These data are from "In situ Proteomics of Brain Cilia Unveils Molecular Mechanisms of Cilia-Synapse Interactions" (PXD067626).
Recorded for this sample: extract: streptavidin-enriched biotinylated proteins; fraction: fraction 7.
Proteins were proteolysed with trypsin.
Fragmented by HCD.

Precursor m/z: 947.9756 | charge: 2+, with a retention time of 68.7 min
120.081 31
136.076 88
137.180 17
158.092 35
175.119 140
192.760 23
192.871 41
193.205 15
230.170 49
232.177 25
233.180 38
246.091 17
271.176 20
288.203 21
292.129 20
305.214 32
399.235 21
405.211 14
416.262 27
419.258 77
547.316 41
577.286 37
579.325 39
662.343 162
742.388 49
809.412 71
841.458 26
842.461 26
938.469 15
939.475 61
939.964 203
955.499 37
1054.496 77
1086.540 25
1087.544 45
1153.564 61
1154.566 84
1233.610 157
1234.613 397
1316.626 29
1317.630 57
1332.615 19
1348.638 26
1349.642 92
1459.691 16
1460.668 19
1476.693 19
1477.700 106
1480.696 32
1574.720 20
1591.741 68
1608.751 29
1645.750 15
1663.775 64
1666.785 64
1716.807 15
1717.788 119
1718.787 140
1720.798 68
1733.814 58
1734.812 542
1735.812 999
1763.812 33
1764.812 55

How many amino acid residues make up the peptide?
Length: 12 residues.

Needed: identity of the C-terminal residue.
Arginine, R.

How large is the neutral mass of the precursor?
1893.937 Da = 2 × (m/z − 1.00728).

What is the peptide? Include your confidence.
[+304.2071]-NQDFMNVYYQIR
Certainty: 99%

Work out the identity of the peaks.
{"662.343": "b(3)", "1233.610": "y(9)", "175.119": "y(1)", "136.076": "immonium Y", "1154.566": "b(7) M+1", "419.258": "b(1)", "1054.496": "b(6)", "809.412": "b(4)", "1153.564": "b(7)", "742.388": "y(5)", "547.316": "b(2)", "579.325": "y(4)", "955.499": "y(7)", "158.092": "y(1)-17", "305.214": "whole tag", "120.081": "immonium F", "1316.626": "b(8)", "416.262": "y(3)", "1348.638": "y(10)", "842.461": "y(6) M+1", "841.458": "y(6)", "1086.540": "y(8)", "399.235": "y(3)-17", "288.203": "y(2)", "271.176": "y(2)-17", "1476.693": "y(11)", "938.469": "y(7)-17", "405.211": "internal YQI"}

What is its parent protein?
Exocyst complex component 7 (Exoc7, O35250), residues 212 to 223; it is shared, with other genes numbering 1.